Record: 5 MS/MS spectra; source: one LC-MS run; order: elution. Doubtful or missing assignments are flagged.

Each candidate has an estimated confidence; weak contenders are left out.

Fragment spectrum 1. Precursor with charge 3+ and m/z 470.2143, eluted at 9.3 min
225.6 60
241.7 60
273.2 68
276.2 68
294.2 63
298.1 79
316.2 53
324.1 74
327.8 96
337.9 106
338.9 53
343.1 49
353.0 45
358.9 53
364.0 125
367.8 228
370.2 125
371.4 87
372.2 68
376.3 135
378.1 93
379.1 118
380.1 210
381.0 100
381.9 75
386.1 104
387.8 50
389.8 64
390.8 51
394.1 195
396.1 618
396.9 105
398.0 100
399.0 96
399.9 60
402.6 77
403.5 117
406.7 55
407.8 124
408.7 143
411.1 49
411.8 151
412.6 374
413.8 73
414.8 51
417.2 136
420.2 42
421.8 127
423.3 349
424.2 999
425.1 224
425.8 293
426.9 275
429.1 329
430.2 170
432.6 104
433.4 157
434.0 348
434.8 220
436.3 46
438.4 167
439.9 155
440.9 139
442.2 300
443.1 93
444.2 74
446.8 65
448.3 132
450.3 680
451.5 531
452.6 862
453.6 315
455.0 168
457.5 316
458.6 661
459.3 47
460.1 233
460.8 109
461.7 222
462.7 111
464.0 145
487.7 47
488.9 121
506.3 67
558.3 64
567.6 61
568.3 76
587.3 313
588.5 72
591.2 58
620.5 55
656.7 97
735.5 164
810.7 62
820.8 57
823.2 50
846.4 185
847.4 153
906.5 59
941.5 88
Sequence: HYTNASDGLC[+71.0371]TR
Confidence: 0.90
Other possibilities: nothing close
Chemical formula: C57H89N19O21S | Precursor mass error: +0.7 ppm | Share of listed intensity explained: 11%
Ions assigned: 273.2 a2 | 276.2 y2 | 337.9 b6^2 | 411.8 y7^2 | 450.3 y3 | 587.3 b5 | 620.5 y5 | 735.5 y6 | 846.4 b8

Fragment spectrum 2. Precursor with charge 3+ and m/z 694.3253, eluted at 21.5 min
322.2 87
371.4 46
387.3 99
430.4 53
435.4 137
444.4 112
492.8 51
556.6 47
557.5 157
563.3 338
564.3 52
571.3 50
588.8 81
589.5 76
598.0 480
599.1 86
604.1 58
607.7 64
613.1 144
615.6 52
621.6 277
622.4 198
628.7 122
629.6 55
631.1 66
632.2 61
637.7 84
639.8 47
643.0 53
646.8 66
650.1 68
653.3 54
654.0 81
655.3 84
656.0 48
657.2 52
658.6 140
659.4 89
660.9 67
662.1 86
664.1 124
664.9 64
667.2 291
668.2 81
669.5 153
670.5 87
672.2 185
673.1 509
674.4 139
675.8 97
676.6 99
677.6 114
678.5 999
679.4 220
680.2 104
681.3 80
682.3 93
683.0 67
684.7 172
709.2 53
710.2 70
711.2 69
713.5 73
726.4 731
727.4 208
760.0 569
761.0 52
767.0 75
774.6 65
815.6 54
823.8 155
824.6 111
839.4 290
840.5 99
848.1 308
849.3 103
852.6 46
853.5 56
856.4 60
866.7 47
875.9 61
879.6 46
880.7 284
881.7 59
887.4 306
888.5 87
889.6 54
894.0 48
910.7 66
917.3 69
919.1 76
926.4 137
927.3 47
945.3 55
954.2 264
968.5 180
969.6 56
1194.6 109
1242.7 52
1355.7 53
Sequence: MVRPDNC[+71.0371]PEELYQLM[+15.9949]R
Confidence: 0.90
Other possibilities: nothing close
Chemical formula: C87H141N25O28S3 | Precursor mass error: +0.0 ppm | Share of listed intensity explained: 52%
Ions assigned: 322.2 y2 | 387.3 b3 | 435.4 y3 or b7-H2O^2 | 444.4 b7^2 | 492.8 b8^2 | 557.5 b9^2 | 563.3 y4 | 564.3 y4 isotope | 571.3 a5 | 588.8 y9-H2O^2 | 598.0 y9^2 | 669.5 b11-H2O^2 | 678.5 b11^2 | 684.7 y10^2 | 713.5 b6 | 726.4 y5 | 727.4 y5 isotope | 760.0 b12^2 | 823.8 b13^2 | 839.4 y6 | 840.5 y6 isotope | 848.1 y13^2 | 880.7 b14^2 | 887.4 b7 | 888.5 b7 isotope | 926.4 y14^2 | 954.2 b15^2 | 968.5 y7 | 969.6 y7 isotope | 1194.6 y9 | 1355.7 b11

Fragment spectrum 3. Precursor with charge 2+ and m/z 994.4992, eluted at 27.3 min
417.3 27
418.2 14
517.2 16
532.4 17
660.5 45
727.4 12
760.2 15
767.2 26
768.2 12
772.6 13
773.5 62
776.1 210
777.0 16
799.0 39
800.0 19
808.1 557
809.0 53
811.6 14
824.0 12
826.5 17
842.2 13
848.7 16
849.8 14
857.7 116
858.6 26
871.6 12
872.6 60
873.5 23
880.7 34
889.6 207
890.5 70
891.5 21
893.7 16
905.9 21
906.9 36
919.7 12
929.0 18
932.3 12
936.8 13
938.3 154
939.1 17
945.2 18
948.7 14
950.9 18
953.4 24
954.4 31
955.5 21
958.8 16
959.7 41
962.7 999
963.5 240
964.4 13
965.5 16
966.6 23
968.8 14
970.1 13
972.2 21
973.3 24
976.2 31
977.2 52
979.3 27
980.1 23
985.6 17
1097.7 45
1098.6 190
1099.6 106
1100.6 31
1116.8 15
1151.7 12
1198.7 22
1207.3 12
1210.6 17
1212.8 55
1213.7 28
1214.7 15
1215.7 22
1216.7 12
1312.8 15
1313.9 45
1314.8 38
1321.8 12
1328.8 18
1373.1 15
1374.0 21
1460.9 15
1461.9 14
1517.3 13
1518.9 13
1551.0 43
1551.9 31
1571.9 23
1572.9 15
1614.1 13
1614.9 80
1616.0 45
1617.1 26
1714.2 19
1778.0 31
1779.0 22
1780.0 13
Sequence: IPYPGM[+15.9949]TNPEVIQN[+0.9840]LER
Confidence: 0.80
Other possibilities: IPYPGM[+15.9949]TNPEVIQ[+0.9840]NLER [0.05]
Localization is not certain.
Ions assigned for the first candidate: 417.3 y3 | 660.5 y5 | 773.5 y6 | 799.0 y14-H2O^2 | 808.1 y14^2 | 872.6 y7 | 889.6 y15^2 | 890.5 b8 | 891.5 b8 isotope | 938.3 y16^2 | 1098.6 y9 | 1198.7 b11-NH3 | 1212.8 y10 | 1213.7 y10 isotope | 1215.7 b11 | 1216.7 b11 isotope | 1313.9 y11 | 1314.8 y11 isotope | 1571.9 b14 | 1572.9 b14 isotope | 1614.9 y14 | 1616.0 y14 isotope | 1778.0 y15 | 1779.0 y15 isotope

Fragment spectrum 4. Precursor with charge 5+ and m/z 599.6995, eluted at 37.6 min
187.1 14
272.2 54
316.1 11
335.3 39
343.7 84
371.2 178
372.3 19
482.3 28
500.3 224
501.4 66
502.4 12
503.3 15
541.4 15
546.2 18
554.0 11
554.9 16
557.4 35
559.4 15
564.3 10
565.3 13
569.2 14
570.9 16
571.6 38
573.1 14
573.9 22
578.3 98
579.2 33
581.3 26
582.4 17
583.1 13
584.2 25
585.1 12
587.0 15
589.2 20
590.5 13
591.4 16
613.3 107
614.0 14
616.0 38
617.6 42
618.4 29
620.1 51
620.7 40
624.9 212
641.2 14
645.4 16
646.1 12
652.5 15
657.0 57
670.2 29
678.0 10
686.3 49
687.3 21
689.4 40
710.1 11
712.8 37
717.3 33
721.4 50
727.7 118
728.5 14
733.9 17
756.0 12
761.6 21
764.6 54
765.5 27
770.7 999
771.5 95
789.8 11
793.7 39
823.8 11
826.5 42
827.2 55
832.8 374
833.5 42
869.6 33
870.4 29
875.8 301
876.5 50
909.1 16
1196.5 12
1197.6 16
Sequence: LSRPC[+71.0371]QTQKPQKPWWEDEWEVPR
Confidence: 0.65
Other possibilities: nothing close
Ions assigned: 272.2 y2 | 343.7 y5^2 | 371.2 y3 | 372.3 y3 isotope | 482.3 y4-H2O | 500.3 y4 | 501.4 y4 isotope | 557.4 b9^2 | 686.3 y5 | 687.3 y5 isotope | 727.7 b17^3 | 770.7 b18^3 | 832.8 b19^3 | 875.8 b14^2 or b20^3

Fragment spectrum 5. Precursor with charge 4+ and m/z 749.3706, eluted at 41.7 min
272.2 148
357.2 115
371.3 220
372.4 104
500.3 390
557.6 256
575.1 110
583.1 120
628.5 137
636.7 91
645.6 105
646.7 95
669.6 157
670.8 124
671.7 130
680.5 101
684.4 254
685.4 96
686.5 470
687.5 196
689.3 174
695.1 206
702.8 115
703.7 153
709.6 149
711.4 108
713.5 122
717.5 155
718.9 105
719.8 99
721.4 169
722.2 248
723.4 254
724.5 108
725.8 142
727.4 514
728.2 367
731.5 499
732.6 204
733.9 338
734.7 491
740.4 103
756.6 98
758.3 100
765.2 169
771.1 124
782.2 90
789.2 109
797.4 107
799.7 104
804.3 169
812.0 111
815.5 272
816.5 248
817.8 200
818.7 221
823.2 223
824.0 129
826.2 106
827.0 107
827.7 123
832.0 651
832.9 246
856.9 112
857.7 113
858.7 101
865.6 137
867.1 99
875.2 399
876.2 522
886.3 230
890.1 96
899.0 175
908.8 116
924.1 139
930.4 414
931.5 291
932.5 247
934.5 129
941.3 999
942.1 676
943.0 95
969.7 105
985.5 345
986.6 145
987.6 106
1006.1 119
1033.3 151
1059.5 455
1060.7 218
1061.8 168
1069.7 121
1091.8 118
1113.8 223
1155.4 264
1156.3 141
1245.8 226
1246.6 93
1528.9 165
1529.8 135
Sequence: unknown

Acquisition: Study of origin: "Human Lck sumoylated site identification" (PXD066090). Organism: Homo sapiens. Sample details: strain: HEK293T; material: cells; genotype: overexpression of Flag-Lck and Myc-SUMO1 T95R; extract: anti-Flag immunoprecipitate, SDS-PAGE gel band. The peptides come from proteins digested with trypsin. The fragmentation method was CID, and the measurements were made on LTQ Orbitrap Elite. Fragment m/z values are accurate only to about 0.5.